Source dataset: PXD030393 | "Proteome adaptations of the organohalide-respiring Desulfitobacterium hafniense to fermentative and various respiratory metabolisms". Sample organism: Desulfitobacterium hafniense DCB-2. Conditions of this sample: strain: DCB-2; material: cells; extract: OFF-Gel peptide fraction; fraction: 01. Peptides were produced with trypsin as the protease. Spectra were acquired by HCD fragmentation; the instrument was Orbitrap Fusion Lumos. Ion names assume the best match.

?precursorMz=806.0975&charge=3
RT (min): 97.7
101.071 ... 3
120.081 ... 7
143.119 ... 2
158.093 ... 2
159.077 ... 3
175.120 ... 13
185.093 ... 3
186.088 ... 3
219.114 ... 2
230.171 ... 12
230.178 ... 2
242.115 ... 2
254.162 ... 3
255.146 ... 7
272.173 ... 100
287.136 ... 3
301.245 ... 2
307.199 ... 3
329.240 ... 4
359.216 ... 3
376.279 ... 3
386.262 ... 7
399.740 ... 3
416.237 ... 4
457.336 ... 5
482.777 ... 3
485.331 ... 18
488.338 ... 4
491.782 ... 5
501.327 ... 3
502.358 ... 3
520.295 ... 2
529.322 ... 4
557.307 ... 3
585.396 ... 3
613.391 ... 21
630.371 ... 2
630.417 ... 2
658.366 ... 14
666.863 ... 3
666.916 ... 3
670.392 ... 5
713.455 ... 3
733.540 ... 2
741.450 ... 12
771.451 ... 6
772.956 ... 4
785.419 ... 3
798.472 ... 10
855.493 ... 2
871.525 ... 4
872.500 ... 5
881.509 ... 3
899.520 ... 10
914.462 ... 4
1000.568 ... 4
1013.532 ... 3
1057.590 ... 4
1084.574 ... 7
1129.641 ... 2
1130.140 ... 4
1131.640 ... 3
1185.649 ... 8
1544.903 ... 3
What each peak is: 175.120: y1 +R, 272.173: y2 +P, 557.307: y5 +GID, 670.392: y6 +L, 785.419: y7 +D, 914.462: y8 +E, 1013.532: y9 +V, 1084.574: y10 +A, 329.240: b1 +(tmt)-V, 386.262: b2 +G, 485.331: b3 +V, 613.391: b4 +Q, 741.450: b5 +Q, 798.472: b6 +G, 899.520: b7 +T, 1000.568: b8 +T, 1057.590: b9 +G, 1185.649: b10 +Q, 158.093: y1-NH3, 254.162: y2-H2O, 255.146: y2-NH3, 881.509: b7-H2O, 301.245: a1, 457.336: a3, 585.396: a4, 713.455: a5, 871.525: a7, 159.077: int GT, 186.088: int QG, 219.114: int FA, 287.136: int QGT, 101.071: imm Q, 120.081: imm F, 230.171: cleaved tag
Likeliest peptide: (tmt)-VGVQQGTTGQFAVEDLGIDPR, probability 99%
Modifications: a TMT 6/10/11-plex tag on the N-terminus
Matched intensity: 74%
Bond coverage: 18 of 20
Protein match: Extracellular solute-binding protein family 3 (Dhaf_4752, B8FYZ5)
Measured neutral mass: 2415.271 Da